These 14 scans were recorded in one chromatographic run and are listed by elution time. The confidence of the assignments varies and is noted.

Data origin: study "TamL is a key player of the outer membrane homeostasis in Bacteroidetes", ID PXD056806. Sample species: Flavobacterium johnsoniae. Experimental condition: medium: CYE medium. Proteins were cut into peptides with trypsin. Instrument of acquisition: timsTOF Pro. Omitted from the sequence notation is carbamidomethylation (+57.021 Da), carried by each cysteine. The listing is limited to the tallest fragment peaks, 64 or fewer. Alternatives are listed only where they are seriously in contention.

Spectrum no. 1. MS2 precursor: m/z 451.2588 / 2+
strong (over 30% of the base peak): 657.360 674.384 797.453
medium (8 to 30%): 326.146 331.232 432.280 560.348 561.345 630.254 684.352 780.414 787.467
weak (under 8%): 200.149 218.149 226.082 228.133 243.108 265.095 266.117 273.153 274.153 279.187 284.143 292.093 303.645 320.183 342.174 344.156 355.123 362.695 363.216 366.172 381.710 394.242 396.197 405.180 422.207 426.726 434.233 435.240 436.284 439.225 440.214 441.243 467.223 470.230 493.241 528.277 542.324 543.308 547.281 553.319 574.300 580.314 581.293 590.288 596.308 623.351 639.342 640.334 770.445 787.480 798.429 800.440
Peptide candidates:
1. NLNQTLAK, probability 0.99
Elemental formula: C38H68N12O13
Share of listed intensity explained: 49%
Ions assigned: y2+ at 218.149 | y3+ at 331.232 | y4+ at 432.280 | y5+ at 560.348 | y6+ at 674.384 | y7+ at 787.467 | y7++ at 394.242 | b2+ at 228.133 | b3+ at 342.174 | b4+ at 470.230 | y5-H2O+ at 542.324 | y5-NH3+ at 543.308 | y6-NH3+ at 657.360 | y7-NH3+ at 770.445 | int(NQ) at 243.108 | int(NQT-H2O) at 326.146 | int(NQT) at 344.156

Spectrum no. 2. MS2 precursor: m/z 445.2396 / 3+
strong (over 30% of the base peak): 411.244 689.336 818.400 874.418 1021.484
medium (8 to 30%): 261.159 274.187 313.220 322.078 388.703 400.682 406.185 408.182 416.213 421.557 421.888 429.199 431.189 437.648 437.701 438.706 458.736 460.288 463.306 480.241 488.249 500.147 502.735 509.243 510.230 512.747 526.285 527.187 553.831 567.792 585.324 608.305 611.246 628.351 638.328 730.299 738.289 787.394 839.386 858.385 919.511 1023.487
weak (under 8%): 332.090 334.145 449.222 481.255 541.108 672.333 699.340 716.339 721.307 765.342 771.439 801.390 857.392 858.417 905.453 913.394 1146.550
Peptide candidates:
1. AKIFGQYDHVR, probability 0.99
Elemental formula: C61H92N18O16
Share of listed intensity explained: 48%
Ions assigned: y2+ at 274.187 | y3+ at 411.244 | y5+ at 689.336 | y7+ at 874.418 | y8+ at 1021.484 | y9++ at 567.792 | y10+++ at 421.557 | b3+ at 313.220 | b4+ at 460.288 | y4-NH3+ at 509.243 | y6-NH3++ at 400.682 | y7-NH3+ at 857.392 | y7-NH3++ at 429.199 | y8-NH3++ at 502.735 | b6-NH3+ at 628.351 | b8-H2O+ at 905.453 | int(IF) at 261.159 | y10+++ isotope at 421.888

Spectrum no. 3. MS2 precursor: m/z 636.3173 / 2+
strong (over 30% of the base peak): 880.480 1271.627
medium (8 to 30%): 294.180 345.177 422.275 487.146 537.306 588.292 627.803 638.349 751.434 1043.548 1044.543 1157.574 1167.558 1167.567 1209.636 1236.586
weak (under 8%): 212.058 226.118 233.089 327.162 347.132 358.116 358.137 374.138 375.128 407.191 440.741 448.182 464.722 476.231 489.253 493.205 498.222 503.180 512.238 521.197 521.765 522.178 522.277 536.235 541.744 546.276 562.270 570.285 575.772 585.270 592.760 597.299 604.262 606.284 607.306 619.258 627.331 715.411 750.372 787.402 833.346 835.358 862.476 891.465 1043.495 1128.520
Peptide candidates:
1. NNYEITDKFK, probability 0.99
Elemental formula: C57H86N14O19
Share of listed intensity explained: 61%
Ions assigned: y2+ at 294.180 | y3+ at 422.275 | y4+ at 537.306 | y5+ at 638.349 | y6+ at 751.434 | y7+ at 880.480 | y7++ at 440.741 | y8+ at 1043.548 | y8++ at 522.277 | y9+ at 1157.574 | b4+ at 521.197 | y9-H2O++ at 570.285 | b3-NH3+ at 375.128 | a4+ at 493.205 | prec-NH3++ at 627.803 | prec+ at 1271.627 | int(TDK) at 345.177 | y8+ isotope at 1044.543

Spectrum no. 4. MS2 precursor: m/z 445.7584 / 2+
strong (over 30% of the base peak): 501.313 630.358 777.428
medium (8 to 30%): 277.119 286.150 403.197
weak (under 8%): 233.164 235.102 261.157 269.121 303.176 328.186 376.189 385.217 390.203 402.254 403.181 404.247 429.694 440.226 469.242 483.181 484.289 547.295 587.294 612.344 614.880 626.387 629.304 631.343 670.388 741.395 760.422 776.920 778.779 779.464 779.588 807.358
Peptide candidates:
1. IFEVVQR, probability 0.95
Elemental formula: C41H67N11O11
Share of listed intensity explained: 74%
Ions assigned: y2+ at 303.176 | y4+ at 501.313 | y5+ at 630.358 | y6+ at 777.428 | b2+ at 261.157 | b3+ at 390.203 | y2-NH3+ at 286.150 | y3-NH3+ at 385.217 | y4-NH3+ at 484.289 | y5-H2O+ at 612.344 | a2+ at 233.164 | int(FE) at 277.119 | int(EVV) at 328.186 | int(FEV) at 376.189

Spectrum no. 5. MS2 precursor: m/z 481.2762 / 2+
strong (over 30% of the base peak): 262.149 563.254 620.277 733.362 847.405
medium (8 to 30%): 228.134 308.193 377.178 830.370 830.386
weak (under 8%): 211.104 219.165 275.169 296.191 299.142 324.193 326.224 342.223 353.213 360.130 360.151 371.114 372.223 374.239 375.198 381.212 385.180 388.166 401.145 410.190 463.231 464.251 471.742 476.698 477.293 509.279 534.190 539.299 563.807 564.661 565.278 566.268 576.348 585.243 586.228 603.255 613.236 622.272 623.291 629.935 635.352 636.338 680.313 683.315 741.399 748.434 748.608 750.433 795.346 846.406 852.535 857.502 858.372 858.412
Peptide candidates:
1. NVLNFVQK, probability 0.90
Elemental formula: C44H72N12O12
Share of listed intensity explained: 3%
Ions assigned: y2+ at 275.169 | y3+ at 374.239 | y5+ at 635.352 | y6+ at 748.434
Probable second peptide in the scan: LNLGWDSR (2+), giving b2+ at 228.134 | y2+ at 262.149 | y3+ at 377.178 | y4+ at 563.254 | y5+ at 620.277 | y6+ at 733.362 | y7+ at 847.405

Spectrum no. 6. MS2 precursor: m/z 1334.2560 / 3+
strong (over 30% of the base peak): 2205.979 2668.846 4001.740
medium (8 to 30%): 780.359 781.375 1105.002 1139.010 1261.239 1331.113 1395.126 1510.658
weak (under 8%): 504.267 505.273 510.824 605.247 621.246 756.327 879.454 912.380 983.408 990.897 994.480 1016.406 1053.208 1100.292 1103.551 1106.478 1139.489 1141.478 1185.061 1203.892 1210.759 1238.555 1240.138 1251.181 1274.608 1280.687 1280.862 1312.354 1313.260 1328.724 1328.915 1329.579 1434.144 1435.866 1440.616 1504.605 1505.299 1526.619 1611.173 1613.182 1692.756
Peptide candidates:
1. TATEAM[Oxidation]YAQGGDQGQQAAPQQEQSGDNVEDVEFEEVK, probability 0.90
Elemental formula: C164H250N46O69S
Share of listed intensity explained: 23%
Ions assigned: y4+ at 504.267 | y7+ at 879.454 | y8+ at 994.480 | y19+ at 2205.979 | y20++ at 1139.010 | y22++ at 1238.555 | y24++ at 1331.113 | y25++ at 1395.126 | b6+ at 621.246 | b9+ at 983.408 | y9-NH3+ at 1106.478

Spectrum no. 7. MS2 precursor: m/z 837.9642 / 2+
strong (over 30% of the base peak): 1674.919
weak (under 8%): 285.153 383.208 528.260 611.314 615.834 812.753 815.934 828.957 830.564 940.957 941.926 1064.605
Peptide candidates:
1. RPELDAYLVATSIAR, probability 0.60
2. something else, probability 0.40
Ions assigned: y10+ at 1064.605 | b3+ at 383.208 | b5+ at 611.314 | prec-H2O++ at 828.957 | prec+ at 1674.919

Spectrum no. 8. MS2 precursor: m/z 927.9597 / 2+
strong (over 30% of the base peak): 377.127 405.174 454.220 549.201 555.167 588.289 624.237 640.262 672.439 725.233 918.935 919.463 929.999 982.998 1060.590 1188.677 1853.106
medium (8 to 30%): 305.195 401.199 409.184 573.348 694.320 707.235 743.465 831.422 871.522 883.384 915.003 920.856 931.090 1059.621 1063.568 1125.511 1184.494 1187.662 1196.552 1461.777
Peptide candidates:
1. CSFCIQSTQAVILEAK, probability 0.90
Elemental formula: C79H131N21O26S2
Share of listed intensity explained: 24%
Ions assigned: y6+ at 672.439 | y7+ at 743.465 | y8+ at 871.522 | y10+ at 1059.621 | y11+ at 1187.662 | b4+ at 555.167 | b3-H2O+ at 377.127 | prec-H2O++ at 918.935

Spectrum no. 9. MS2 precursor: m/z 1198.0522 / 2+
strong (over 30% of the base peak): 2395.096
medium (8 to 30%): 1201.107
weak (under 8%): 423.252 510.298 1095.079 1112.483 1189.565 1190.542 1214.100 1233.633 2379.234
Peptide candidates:
1. KYAEEMSMAAAQMESLNSLYK, probability 0.60
2. something else, probability 0.40
Ions assigned: y3+ at 423.252 | y4+ at 510.298 | b10+ at 1112.483 | prec+ at 2395.096

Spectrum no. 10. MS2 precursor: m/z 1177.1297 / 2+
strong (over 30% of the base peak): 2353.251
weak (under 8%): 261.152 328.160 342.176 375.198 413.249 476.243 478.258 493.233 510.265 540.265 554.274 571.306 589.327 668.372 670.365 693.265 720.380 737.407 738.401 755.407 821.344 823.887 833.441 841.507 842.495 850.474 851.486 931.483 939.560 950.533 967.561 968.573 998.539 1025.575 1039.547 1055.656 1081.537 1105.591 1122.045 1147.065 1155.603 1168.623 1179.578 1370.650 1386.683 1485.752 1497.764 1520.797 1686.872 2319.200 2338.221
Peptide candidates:
1. VQNVNLSIVGNGLNDNIITNNK, probability 0.90
Elemental formula: C99H169N31O35
Share of listed intensity explained: 68%
Ions assigned: y2+ at 261.152 | y3+ at 375.198 | y4+ at 476.243 | y5+ at 589.327 | y8+ at 931.483 | y13+ at 1386.683 | y14+ at 1485.752 | b3+ at 342.176 | b6+ at 668.372 | b7+ at 755.407 | b9+ at 967.561 | b7-H2O+ at 737.407 | b8-H2O+ at 850.474 | b9-NH3+ at 950.533 | b15-NH3+ at 1520.797 | a9+ at 939.560 | prec-NH3++ at 1168.623 | prec+ at 2353.251

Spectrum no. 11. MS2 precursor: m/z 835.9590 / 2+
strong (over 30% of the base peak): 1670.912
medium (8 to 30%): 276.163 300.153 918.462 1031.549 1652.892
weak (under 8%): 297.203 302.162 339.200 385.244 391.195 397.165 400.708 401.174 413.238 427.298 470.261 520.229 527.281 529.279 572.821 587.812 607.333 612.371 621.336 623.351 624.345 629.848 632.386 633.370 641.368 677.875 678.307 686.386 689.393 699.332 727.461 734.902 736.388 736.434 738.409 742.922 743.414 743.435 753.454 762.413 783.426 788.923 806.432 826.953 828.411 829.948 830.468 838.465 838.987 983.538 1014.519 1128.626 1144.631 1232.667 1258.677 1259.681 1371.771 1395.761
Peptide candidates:
1. ADILNLLNDGKIDTR, probability 0.99
Elemental formula: C71H123N21O25
Share of listed intensity explained: 70%
Ions assigned: y2+ at 276.163 | y3+ at 391.195 | y6+ at 689.393 | y8+ at 918.462 | y9+ at 1031.549 | y10+ at 1144.631 | y10++ at 572.821 | y11+ at 1258.677 | y11++ at 629.848 | y12+ at 1371.771 | y12++ at 686.386 | y13++ at 742.922 | b3+ at 300.153 | b4+ at 413.238 | b5+ at 527.281 | b7+ at 753.454 | b13+ at 1395.761 | y9-NH3+ at 1014.519 | y11-NH3++ at 621.336 | y12-NH3++ at 677.875 | b6-NH3+ at 623.351 | b7-NH3+ at 736.434 | a4+ at 385.244 | prec-H2O++ at 826.953 | prec+ at 1670.912 | y11+ isotope at 1259.681

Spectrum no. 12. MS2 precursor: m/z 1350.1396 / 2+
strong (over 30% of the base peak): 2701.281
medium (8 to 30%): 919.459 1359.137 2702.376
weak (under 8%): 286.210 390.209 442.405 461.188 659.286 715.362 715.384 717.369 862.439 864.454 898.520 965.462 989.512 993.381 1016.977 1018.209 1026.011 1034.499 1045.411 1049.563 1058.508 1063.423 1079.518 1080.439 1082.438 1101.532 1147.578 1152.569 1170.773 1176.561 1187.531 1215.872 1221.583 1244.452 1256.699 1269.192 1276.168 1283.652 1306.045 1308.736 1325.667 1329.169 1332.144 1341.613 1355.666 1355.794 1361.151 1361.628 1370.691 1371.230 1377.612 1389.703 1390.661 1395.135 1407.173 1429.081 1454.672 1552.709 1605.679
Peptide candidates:
1. GTTSMNTNAMAPLYVIDGFPVENTR, probability 0.90
Elemental formula: C116H183N31O39S2
Share of listed intensity explained: 13%
Ions assigned: y3+ at 390.209 | y6+ at 715.384 | y7+ at 862.439 | y8+ at 919.459 | y9+ at 1034.499 | y10+ at 1147.578 | b11+ at 1080.439 | b15+ at 1552.709 | b11-NH3+ at 1063.423 | prec-NH3++ at 1341.613

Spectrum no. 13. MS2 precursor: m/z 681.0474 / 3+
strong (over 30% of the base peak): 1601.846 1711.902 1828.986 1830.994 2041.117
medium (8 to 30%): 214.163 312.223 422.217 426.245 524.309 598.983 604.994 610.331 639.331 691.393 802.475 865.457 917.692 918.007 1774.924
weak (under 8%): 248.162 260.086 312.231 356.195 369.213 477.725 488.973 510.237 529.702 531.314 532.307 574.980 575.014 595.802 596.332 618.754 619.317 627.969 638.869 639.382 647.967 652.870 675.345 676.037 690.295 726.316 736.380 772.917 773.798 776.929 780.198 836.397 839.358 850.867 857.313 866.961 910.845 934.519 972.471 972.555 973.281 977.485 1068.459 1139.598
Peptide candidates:
1. VLVQGIGHVGETLVDYLTK, probability 0.90
Elemental formula: C93H153N23O28
Share of listed intensity explained: 51%
Ions assigned: y2+ at 248.162 | y4+ at 524.309 | y5+ at 639.331 | y7++ at 426.245 | y14++ at 772.917 | y15+ at 1601.846 | y16++ at 865.457 | y17+ at 1828.986 | b3+ at 312.231 | y8-H2O+ at 934.519 | y11-H2O++ at 610.331 | y16-H2O+ at 1711.902 | prec+ at 2041.117 | int(QGIG) at 356.195

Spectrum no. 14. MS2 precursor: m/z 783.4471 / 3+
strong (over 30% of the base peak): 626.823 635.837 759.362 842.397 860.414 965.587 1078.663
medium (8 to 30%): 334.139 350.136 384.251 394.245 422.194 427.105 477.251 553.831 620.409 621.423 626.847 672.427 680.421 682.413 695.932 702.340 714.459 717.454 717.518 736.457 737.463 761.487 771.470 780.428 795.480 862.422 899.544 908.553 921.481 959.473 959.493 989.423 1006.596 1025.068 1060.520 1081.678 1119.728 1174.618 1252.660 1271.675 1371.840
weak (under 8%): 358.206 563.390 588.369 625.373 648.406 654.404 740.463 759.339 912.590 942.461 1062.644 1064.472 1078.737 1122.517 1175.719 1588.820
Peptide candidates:
1. LGLPPLGIFGIPLTVTGTQDNPK, probability 0.99
Elemental formula: C109H178N26O31
Share of listed intensity explained: 54%
Ions assigned: y3+ at 358.206 | y6+ at 702.340 | y7+ at 759.362 | y8+ at 860.414 | y9+ at 959.473 | y10+ at 1060.520 | y12++ at 635.837 | b7+ at 648.406 | b8+ at 761.487 | b9+ at 908.553 | b10+ at 965.587 | b11+ at 1078.663 | b12+ at 1175.719 | y8-H2O+ at 842.397 | y8-NH3++ at 422.194 | y9-NH3+ at 942.461 | y12-H2O+ at 1252.660 | y12-H2O++ at 626.823 | b14-H2O+ at 1371.840 | a7+ at 620.409 | int(PPLGIF) at 625.373